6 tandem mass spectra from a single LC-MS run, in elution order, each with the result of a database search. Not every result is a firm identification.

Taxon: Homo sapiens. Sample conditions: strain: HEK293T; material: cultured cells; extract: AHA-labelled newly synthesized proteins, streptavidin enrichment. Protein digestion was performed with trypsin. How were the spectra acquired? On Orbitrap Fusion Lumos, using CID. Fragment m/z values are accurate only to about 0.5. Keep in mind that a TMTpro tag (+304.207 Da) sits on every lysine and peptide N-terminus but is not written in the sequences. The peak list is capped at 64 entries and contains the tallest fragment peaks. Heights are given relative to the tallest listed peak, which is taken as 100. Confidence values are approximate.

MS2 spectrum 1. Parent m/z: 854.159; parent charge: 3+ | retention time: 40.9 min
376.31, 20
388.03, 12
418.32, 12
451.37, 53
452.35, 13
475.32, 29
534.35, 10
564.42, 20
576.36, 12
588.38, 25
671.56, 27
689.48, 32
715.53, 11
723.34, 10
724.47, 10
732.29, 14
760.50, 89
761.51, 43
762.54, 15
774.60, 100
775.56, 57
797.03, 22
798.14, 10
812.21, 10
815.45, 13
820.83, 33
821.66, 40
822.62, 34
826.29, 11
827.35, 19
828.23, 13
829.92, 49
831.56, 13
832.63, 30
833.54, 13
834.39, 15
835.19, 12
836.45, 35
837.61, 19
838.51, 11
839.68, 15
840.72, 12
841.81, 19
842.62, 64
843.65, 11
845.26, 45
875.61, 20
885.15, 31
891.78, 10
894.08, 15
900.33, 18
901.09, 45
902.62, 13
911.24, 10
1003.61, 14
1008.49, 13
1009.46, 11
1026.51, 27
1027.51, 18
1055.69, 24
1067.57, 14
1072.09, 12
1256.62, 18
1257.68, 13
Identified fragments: 451.37 y1; 564.42 y2; 774.60 y4; 388.03 y4++; 902.62 y5; 1003.61 y6; 901.09 y13++; 1008.49 y15++; 1072.09 y16++; 418.32 b1; 760.50 b4; 715.53 b10++; 829.92 b12++; 894.08 b13++; 1055.69 b16++; 885.15 b13-H2O++; 452.35 y1 iso1; 761.51 b4 iso1; 775.56 y4 iso1
ID: IQTLPNQN(+0.98)QSQTQPLLK (prob. 30%) / IQTLPNQNQ(+0.98)SQTQPLLK (prob. 20%) / IQTLPNQ(+0.98)NQSQTQPLLK (prob. 20%) / IQTLPN(+0.98)QNQSQTQPLLK (prob. 20%)
Same sequence; the site is what is uncertain.

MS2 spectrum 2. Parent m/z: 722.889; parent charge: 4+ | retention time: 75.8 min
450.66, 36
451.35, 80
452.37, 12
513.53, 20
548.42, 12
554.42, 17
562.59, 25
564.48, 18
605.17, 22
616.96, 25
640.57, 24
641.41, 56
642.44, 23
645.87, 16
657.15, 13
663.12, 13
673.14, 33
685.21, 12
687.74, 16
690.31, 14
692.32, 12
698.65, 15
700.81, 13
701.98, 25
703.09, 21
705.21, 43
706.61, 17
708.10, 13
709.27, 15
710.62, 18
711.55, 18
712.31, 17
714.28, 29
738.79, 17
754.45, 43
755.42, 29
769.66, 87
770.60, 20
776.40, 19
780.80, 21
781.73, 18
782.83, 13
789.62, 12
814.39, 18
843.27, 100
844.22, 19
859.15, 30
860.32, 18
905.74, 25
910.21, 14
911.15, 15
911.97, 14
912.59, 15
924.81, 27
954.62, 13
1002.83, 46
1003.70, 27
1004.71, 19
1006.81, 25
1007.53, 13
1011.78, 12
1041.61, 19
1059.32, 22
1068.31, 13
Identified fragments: 554.42 y4; 641.41 y5; 754.45 y6; 954.62 y8; 1041.61 y9; 450.66 b2++; 640.57 b6++; 705.21 b7++; 769.66 b8++; 843.27 b9++; 924.81 b10++; 1011.78 b12++; 1068.31 b13++; 642.44 y5 iso1
ID: YKPPNAEEFYSSLISEIHR (prob. 99%)
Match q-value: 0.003
Residues whose order the peaks leave open: Y1-K2, P3-A6, E16-R19

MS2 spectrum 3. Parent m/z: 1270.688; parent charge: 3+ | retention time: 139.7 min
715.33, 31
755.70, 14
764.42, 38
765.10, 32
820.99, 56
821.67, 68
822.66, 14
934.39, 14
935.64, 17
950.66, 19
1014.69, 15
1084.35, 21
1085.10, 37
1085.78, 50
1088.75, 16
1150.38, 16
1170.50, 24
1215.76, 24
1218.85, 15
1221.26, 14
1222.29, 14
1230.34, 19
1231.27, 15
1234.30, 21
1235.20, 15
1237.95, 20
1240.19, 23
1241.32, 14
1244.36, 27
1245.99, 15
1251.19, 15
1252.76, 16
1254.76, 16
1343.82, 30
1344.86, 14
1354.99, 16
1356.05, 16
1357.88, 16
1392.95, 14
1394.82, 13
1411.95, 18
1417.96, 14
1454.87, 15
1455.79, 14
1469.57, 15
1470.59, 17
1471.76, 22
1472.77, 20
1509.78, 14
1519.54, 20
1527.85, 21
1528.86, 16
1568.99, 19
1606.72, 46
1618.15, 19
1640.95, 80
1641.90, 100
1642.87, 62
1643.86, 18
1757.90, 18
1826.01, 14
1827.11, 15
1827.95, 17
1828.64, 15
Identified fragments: 1215.76 y11; 1472.77 y13; 1757.90 y16; 1085.78 y20++; 1014.69 b3; 715.33 b7++; 1527.85 b8; 764.42 b8++; 1640.95 b9; 820.99 b9++; 1519.54 b22++; 1568.99 b23++; 1528.86 b8 iso1; 1641.90 b9 iso1
ID: YNKPSETVIPESVDGLQEN(+0.98)LDVVVSLAER (prob. 50%) / YNKPSETVIPESVDGLQ(+0.98)ENLDVVVSLAER (prob. 25%) / YNKPSETVIPESVDGLQENLDVVVSLAER at M+1 (prob. 10%)

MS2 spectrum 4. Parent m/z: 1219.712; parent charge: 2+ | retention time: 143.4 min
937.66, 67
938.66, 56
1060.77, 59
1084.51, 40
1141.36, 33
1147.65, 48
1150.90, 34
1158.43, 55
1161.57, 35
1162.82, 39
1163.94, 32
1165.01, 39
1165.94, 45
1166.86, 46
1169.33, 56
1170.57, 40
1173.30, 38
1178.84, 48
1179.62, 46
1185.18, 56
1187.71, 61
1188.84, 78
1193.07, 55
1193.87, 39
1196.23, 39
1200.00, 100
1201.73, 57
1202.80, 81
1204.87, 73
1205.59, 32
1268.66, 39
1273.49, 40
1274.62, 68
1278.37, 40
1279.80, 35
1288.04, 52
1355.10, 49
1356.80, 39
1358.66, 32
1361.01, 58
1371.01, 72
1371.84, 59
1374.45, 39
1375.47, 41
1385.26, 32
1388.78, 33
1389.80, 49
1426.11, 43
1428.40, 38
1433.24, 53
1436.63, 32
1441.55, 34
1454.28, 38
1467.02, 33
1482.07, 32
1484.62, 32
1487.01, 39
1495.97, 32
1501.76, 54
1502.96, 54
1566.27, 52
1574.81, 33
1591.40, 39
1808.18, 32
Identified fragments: no assignments
ID: unknown

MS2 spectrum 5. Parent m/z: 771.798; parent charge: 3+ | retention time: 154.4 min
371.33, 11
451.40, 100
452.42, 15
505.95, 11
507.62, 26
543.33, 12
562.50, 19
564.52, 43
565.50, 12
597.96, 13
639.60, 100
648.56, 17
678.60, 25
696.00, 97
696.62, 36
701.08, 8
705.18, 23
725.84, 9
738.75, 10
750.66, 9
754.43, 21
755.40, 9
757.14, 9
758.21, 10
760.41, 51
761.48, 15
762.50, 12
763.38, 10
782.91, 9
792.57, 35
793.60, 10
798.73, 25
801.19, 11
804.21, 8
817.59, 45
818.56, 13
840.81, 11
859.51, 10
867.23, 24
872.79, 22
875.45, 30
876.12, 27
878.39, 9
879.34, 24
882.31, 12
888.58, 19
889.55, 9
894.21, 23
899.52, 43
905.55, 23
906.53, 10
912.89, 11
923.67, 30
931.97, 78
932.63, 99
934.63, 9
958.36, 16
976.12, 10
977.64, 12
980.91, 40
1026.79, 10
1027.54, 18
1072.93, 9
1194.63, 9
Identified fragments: 451.40 y1; 564.52 y2; 678.60 y3; 792.57 y4; 905.55 y5; 505.95 b7++; 562.50 b8++; 597.96 b9++; 648.56 b10++; 705.18 b11++; 931.97 b15++; 888.58 y5-NH3; 639.60 b10-H2O++; 696.00 b11-H2O++; 452.42 y1 iso1; 565.50 y2 iso1; 793.60 y4 iso1; 889.55 y5-NH3 iso1; 906.53 y5 iso1
ID: AIGPH(+15.99)DVLATLLNNLK (prob. 70%)

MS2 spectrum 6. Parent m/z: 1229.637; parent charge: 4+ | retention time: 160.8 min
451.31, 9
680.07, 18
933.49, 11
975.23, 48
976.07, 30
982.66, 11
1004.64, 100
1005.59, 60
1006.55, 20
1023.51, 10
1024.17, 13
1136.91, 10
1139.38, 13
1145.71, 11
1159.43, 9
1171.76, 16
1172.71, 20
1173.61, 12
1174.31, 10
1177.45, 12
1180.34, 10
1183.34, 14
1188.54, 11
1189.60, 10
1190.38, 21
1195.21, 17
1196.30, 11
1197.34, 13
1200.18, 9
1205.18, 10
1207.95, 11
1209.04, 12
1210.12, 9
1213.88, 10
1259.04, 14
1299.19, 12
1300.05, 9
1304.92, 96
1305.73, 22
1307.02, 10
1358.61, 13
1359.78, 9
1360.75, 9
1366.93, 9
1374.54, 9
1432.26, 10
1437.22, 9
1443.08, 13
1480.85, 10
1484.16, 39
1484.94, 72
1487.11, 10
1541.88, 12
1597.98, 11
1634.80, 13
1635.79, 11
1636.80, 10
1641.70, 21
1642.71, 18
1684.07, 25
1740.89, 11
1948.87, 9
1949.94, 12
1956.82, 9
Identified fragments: 1004.64 y9; 1484.16 y23++; 933.49 b5; 1358.61 b9; 1634.80 b11; 1948.87 b14; 975.23 b14++; 1180.34 b18-H2O++ or y28-H2O+++; 1005.59 y9 iso1; 1359.78 b9 iso1; 1635.79 b11 iso1; 1949.94 b14 iso1
ID: QQEQDPTNLYISNLPLSMDEQELENMLKPFGQVISTR at M+1 (prob. 40%) / QQEQDPTNLYISN(+0.98)LPLSMDEQELENMLKPFGQVISTR (prob. 5%)